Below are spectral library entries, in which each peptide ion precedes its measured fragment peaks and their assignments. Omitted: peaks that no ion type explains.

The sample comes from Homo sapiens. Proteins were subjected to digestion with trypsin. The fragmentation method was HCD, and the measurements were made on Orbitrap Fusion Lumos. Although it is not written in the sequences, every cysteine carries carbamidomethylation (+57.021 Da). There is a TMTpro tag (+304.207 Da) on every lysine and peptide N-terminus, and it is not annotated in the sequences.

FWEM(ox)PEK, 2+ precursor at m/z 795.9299
305.2139 11 (tag ion)
424.2877 9 (a_1)
451.3198 15 (y_1)
452.2825 24 (b_1)
610.3667 5 (a_2)
638.3617 9 (b_2)
677.4150 39 (y_3)
739.4093 5 (a_3)
760.4520 16 (y_4-CH4SO)
763.9282 100 (prec-CH4SO^2)
767.4042 24 (b_3)
824.4514 6 (y_4)
850.4413 14 (b_4-CH4SO)
889.4943 8 (y_5-CH4SO)
914.4397 8 (b_4)
1075.5736 12 (y_6-CH4SO)
1076.5389 4 (b_6-CH4SO)
ID confidence: near certain, 99%